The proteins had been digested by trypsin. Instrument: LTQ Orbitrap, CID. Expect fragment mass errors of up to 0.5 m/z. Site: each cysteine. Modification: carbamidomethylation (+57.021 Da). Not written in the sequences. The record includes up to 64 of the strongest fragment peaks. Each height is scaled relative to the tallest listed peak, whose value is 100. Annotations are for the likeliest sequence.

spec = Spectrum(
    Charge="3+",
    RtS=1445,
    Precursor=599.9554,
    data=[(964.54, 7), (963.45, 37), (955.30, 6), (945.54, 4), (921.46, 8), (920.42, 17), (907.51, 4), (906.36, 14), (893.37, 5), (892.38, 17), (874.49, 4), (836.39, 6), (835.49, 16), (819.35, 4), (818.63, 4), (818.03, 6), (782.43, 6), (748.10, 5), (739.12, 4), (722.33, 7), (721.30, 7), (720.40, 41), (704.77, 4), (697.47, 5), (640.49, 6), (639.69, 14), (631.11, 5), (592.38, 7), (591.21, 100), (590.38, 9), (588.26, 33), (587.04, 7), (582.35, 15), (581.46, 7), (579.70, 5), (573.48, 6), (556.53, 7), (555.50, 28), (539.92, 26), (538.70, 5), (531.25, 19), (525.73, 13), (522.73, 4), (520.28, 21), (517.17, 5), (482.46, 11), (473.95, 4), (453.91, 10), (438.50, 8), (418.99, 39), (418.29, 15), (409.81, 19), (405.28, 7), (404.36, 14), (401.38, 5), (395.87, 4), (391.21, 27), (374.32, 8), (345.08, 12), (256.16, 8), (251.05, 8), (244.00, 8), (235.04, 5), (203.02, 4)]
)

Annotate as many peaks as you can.
520.28 -> y4; 591.21 -> y5 +A; 720.40 -> y6 +E; 906.36 -> y7 +W; 453.91 -> y7^2; 963.45 -> y8 +G; 482.46 -> y8^2; 722.33 -> b6; 418.29 -> b7^2 +I; 892.38 -> b8 +G; 539.92 -> b9^2 +W; 639.69 -> b11^2 +EA; 697.47 -> b12^2 +D; 748.10 -> b13^2 +T; 590.38 -> b5-18; 874.49 -> b8-18; 531.25 -> b9-17^2 or b9-18^2; 835.49 -> b7 or y14^2; 592.38 -> y5+i; 721.30 -> y6+i; 893.37 -> b8+i; 907.51 -> y7+i; 964.54 -> y8+i

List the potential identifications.
QTHIQNIGWEADTER (prob. 99%)

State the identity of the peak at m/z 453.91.
The identity of the m/z 453.91 peak is y7^2: the last 7 residues (WEADTER), charge 2+.

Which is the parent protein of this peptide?
Clostridial hydrophobic W (FXB42_06730, A0A5D0WQQ7, Acetobacterium wieringae), residues 30 to 44.